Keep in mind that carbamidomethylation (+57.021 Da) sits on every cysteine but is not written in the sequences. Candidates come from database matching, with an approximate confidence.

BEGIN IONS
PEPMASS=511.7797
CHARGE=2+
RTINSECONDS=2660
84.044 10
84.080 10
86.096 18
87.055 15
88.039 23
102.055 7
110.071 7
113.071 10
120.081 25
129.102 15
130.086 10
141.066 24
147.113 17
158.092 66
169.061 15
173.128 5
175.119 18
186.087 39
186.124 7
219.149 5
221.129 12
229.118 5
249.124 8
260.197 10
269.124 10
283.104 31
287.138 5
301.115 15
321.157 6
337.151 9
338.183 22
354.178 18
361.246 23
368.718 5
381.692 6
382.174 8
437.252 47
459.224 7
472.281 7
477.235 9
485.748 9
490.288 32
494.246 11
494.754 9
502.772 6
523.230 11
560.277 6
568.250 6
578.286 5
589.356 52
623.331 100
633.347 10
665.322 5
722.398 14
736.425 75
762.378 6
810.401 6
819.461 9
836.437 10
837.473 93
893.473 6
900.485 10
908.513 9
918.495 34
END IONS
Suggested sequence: NATFVETLK, 99%
Elemental formula: C46H75N11O15
Explained intensity: 54%
Protein: DnaJ domain-containing protein (TGME49_315690, A0A125YK84)
Protein positions: 199-207
Species: Toxoplasma gondii
Interpreted peaks: 84.044 imm E-H2O, 84.080 imm K-NH3, 86.096 imm L/I, 87.055 a1, 102.055 imm E, 120.081 imm F, 129.102 y1-H2O, 130.086 y1-NH3, 147.113 y1, 158.092 a2, 169.061 b2-NH3, 186.087 b2, 221.129 TF-CO internal, 229.118 VE internal, 249.124 TF internal, 260.197 y2, 269.124 b3-H2O, 287.138 b3, 361.246 y3, 368.718 y6++, 472.281 y4-H2O, 477.235 TFVE internal, 490.288 y4, 502.772 parent-H2O++, 589.356 y5, 736.425 y6, 819.461 y7-H2O, 837.473 y7, 908.513 y8
Another precursor seems to contribute: EGNVWVYR (2+), giving 175.119 y1, 301.115 b3, 338.183 y2, 437.252 y3, 623.331 y4, 722.398 y5

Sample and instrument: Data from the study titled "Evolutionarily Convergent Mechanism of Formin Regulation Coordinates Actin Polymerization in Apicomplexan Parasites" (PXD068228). Species: Toxoplasma gondii ME49. The sample: strain: ME49; extract: in-gel tryptic digest. Peptides were produced with trypsin as the protease. Data were collected on Orbitrap Eclipse.